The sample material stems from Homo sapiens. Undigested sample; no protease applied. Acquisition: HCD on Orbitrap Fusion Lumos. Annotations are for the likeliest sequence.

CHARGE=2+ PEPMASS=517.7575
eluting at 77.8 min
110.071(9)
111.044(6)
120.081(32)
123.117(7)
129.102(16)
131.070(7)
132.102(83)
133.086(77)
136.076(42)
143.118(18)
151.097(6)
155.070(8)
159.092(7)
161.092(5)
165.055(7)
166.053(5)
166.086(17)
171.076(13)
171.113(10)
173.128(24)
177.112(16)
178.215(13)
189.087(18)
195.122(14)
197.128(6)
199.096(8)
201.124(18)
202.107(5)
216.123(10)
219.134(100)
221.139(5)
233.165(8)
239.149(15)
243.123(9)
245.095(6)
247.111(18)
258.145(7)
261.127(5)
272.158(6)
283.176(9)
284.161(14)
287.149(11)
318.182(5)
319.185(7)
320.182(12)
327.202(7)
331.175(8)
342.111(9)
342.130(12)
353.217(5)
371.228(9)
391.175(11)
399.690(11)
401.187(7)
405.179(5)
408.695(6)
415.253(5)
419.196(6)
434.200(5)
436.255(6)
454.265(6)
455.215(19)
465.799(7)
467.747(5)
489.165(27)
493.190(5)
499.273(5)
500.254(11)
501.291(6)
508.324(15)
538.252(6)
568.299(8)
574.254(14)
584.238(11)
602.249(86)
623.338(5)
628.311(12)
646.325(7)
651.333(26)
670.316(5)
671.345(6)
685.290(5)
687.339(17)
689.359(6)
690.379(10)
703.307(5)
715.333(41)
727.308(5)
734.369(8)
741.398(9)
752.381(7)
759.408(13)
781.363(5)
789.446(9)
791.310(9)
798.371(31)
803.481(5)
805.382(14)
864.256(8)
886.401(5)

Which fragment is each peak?
| m/z | ion |
|---|---|
| 132.102 | y1 +L |
| 219.134 | y2 +S |
| 320.182 | y3 +T |
| 245.095 | b2 +M(ox)P |
| 489.165 | b4 +DE |
| 602.249 | b5 +L |
| 715.333 | b6 +L |
| 201.124 | y2-H2O |
| 415.253 | y4-H2O |
| 342.111 | b3-H2O |
| 538.252 | b5-CH4SO |
| 584.238 | b5-H2O |
| 651.333 | b6-CH4SO |
| 752.381 | b7-CH4SO |
| 798.371 | b7-H2O |
| 574.254 | a5 |
| 687.339 | a6 |
| 342.130 | internal PDE |
| 455.215 | internal PDEL |
| 568.299 | internal PDELL |

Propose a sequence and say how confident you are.
- M(ox)PDELLTSL	confident

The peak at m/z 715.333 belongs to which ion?
The ion observed at m/z 715.333 is b6. It represents the first 6 residues (MPDELL), charge 1+.

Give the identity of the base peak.
The ion observed at m/z 219.134 is y2. It represents the last 2 residues (SL), charge 1+.